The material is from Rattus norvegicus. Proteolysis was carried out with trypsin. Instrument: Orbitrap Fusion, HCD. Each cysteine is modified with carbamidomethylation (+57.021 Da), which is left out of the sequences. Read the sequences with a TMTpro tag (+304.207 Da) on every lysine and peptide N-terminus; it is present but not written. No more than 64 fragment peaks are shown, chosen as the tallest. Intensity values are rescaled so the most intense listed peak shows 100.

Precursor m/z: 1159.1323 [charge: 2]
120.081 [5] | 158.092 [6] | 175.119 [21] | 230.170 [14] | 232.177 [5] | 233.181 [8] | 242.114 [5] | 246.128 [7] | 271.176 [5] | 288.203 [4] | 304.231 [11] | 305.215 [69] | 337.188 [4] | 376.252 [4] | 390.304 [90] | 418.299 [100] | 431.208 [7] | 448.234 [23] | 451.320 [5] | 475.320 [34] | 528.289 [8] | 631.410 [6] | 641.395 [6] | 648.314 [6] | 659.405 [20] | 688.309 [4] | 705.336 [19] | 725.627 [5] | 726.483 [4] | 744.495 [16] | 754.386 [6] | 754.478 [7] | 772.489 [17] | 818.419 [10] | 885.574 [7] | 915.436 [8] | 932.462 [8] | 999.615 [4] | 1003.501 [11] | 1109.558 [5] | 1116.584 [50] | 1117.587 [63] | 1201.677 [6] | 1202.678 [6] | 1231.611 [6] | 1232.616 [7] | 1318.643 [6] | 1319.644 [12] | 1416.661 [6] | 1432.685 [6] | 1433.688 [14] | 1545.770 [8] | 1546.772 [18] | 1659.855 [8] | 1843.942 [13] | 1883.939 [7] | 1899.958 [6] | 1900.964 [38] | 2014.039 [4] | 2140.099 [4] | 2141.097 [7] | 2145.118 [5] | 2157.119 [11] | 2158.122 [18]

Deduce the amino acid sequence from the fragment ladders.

The 2+ precursor at m/z 1159.1323 corresponds to a neutral mass of 2316.250 Da.

y ions, from the C-terminus, starting at water plus a proton (19.018):
y1 175.119: +156.101 = R
y2 288.203: +113.084 = L/I
y3 448.234: +160.031 = C(+57.02)
y5 648.314: +200.080 = a gap that could be A + E
y6 705.336: +57.022 = G
y7 818.419: +113.083 = L/I
y8 932.462: +114.043 = N
y9 1003.501: +71.039 = A
y10 1116.584: +113.083 = L/I
y11 1231.611: +115.027 = D
y12 1318.643: +87.032 = S
y13 1432.685: +114.042 = N
y14 1545.770: +113.085 = L/I
y? 1899.958: +354.188 = a gap, not read here
Remainder from the last y ion to MH+: 417.30 = L/I with the terminal +304.21

b series, reading in from the N-terminus, initial value a proton (1.007):
b1 418.299: +417.292 = L/I with the terminal +304.21
b2 475.320: +57.021 = G
b4 659.405: +184.085 = a gap that could be P + S
b5 772.489: +113.084 = L/I
b6 885.574: +113.085 = L/I
b7 999.615: +114.041 = N
b9 1201.677: +202.062 = a gap that could be A + M, or D + S

What the steps support is LG<184.085>LLNSDLANLG<200.080>CLR; they leave the rest open. Leu and Ile weigh the same, so both are written L.

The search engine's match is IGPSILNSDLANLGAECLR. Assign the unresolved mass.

The gap of 184.085 is PS, calculated 184.085.
The gap of 200.080 is AE, calculated 200.080.
Calculated mass 2316.243 Da; observed 2316.250 Da.

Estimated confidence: high, 99%
Fragment ions: {"y1": 175.119, "y2": 288.203, "y3": 448.234, "y5": 648.314, "y6": 705.336, "y7": 818.419, "y8": 932.462, "y9": 1003.501, "y10": 1116.584, "y11": 1231.611, "y12": 1318.643, "y13": 1432.685, "y14": 1545.770, "y18": 1899.958, "b1": 418.299, "b2": 475.320, "b4": 659.405, "b5": 772.489, "b6": 885.574, "b7": 999.615, "b9": 1201.677, "y1-NH3": 158.092, "y2-NH3": 271.176, "y3-NH3": 431.208, "y6-NH3": 688.309, "y8-NH3": 915.436, "b4-H2O": 641.395, "b5-H2O": 754.478, "a1": 390.304, "a4": 631.410, "a5": 744.495, "GPS internal": 242.114, "tag ion": 305.215, "y10 iso1": 1117.587, "b9 iso1": 1202.678, "y11 iso1": 1232.616}